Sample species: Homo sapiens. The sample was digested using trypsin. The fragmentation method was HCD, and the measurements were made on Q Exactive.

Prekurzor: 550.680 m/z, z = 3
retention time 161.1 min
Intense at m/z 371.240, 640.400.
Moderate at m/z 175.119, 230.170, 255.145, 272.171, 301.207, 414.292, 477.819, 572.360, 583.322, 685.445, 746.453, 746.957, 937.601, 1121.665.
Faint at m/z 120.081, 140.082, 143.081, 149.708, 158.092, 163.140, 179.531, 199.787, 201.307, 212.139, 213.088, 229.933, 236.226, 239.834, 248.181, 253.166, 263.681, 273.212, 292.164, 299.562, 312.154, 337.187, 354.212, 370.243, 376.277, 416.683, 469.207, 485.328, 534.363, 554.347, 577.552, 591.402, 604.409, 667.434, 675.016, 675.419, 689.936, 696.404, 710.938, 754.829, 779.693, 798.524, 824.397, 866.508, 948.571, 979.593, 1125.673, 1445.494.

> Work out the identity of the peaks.
158.092 (y1-NH3); 175.119 (y1); 213.088 (int. PD); 230.170 (tag ion); 255.145 (y2-NH3); 272.171 (y2); 273.212 (a1); 292.164 (y5++); 301.207 (b1); 312.154 (int. PDV); 354.212 (y3-NH3); 371.240 (y3); 414.292 (b2); 477.819 (b7++); 485.328 (b3); 534.363 (b8++); 554.347 (b4-H2O); 572.360 (b4); 583.322 (y5); 640.400 (b10++); 667.434 (b5-H2O); 675.419 (y12++); 685.445 (b5); 689.936 (b11++); 696.404 (y6); 798.524 (b6); 937.601 (b7-NH3); 948.571 (y8-NH3)

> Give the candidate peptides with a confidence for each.
(tmt)-AIASLLRLPDVPR
Probability: 99%

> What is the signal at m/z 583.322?
Ion y5 is the peak at m/z 583.322: the last 5 residues (PDVPR), charge 1+.